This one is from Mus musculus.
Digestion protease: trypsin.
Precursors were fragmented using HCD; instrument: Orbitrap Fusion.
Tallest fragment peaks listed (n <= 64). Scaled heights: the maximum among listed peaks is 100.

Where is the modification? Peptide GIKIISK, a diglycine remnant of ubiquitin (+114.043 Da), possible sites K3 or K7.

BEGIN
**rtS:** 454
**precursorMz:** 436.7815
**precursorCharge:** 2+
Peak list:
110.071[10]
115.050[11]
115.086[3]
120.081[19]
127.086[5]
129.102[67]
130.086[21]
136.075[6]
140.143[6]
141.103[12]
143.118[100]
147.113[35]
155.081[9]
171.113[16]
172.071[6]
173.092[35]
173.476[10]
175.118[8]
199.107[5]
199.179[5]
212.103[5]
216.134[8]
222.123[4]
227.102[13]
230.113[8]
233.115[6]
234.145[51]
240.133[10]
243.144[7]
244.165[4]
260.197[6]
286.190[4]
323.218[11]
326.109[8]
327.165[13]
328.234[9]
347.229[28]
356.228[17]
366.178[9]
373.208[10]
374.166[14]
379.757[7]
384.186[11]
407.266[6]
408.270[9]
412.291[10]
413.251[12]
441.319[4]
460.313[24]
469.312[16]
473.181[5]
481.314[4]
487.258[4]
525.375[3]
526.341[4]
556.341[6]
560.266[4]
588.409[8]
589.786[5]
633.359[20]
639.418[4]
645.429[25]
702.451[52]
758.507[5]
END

y1 at 147.113, y2 at 234.145 and y3 at 347.229 can be matched with the modification on K3, but not with it on K7. The modification is placed on K3, which gives GIK(gg)IISK.

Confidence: 98%
Peaks accounted for: 129.102 is y1-H2O, 130.086 is y1-NH3, 143.118 is a2, 147.113 is y1, 171.113 is b2, 216.134 is y2-H2O, 234.145 is y2, 328.234 is internal IK(gg)-CO, 347.229 is y3, 356.228 is internal IK(gg), 408.270 is y6++, 413.251 is b3, 460.313 is y4, 469.312 is internal IK(gg)I, 556.341 is internal K(gg)IIS, 639.418 is b5, 702.451 is y5